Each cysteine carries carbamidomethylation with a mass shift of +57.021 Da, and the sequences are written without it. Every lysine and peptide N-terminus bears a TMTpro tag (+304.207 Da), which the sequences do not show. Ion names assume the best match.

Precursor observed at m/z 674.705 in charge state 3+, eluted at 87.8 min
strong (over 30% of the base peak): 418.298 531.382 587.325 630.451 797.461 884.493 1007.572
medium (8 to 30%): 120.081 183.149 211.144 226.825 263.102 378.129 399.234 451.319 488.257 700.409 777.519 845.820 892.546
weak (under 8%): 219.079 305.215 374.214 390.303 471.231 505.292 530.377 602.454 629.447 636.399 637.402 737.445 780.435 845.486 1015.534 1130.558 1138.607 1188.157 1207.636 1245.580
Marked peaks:
  374.214 y3 +AQR
  488.257 y4 +N
  587.325 y5 +V
  700.409 y6 +I
  797.461 y7 +P
  399.234 y7++
  884.493 y8 +S
  1015.534 y9 +M
  1130.558 y10 +D
  1245.580 y11 +D
  418.298 b1 +I
  531.382 b2 +L
  630.451 b3 +V
  777.519 b4 +F
  892.546 b5 +D
  1007.572 b6 +D
  1138.607 b7 +M
  471.231 y4-NH3
  780.435 y7-NH3
  1207.636 b8-H2O
  390.303 a1
  602.454 a3
  183.149 PI-CO internal
  211.144 PI internal
  219.079 MS internal
  263.102 FD internal
  378.129 FDD internal
  120.081 immonium F
  305.215 whole tag
Top hit: ILVFDDMSPIVNAQR (secure)
Monoisotopic mass: 2021.0940 Da
Intensity explained: 90%
Bonds covered: 12 of 14
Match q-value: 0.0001
Order not fixed by the main ion series: A13-R15

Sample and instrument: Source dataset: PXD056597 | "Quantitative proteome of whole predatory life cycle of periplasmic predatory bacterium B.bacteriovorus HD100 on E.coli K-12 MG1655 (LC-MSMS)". The material is from Bdellovibrio bacteriovorus HD100. Sample details: strain: HD100 and K-12 MG1655; material: cell pellet; genotype: wild type; medium: Ca/HEPES buffer. The protease here was trypsin. Acquisition instrument: Orbitrap Fusion Lumos.